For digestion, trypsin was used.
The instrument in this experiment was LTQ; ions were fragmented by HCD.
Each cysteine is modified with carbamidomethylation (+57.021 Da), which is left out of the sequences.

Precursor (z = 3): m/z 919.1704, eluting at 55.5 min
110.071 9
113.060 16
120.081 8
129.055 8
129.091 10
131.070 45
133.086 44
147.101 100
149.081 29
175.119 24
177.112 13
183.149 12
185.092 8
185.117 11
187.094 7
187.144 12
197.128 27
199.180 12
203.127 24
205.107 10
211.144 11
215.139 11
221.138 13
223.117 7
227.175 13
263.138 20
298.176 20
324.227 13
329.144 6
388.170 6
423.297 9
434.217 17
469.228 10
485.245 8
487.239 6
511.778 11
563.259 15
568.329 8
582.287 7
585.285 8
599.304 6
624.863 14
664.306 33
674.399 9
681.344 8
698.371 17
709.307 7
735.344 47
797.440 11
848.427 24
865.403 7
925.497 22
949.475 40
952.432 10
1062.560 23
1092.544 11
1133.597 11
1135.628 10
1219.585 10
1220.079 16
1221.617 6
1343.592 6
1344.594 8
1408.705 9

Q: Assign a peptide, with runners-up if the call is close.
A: ILEENVVQPLLVSTSAITLATECVR
ID confidence: firm
Other possibilities: none found

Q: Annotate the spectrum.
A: 175.119 [y1], 199.180 [a2], 227.175 [b2], 324.227 [internal PLL], 423.297 [internal PLLV], 434.217 [y3], 563.259 [y4], 599.304 [b5], 664.306 [y5], 681.344 [b6-NH3], 698.371 [b6], 735.344 [y6], 797.440 [b7], 848.427 [y7], 925.497 [b8], 949.475 [y8], 1062.560 [y9], 1133.597 [y10], 1135.628 [b10], 1408.705 [y13]

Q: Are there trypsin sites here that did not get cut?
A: Zero missed sites.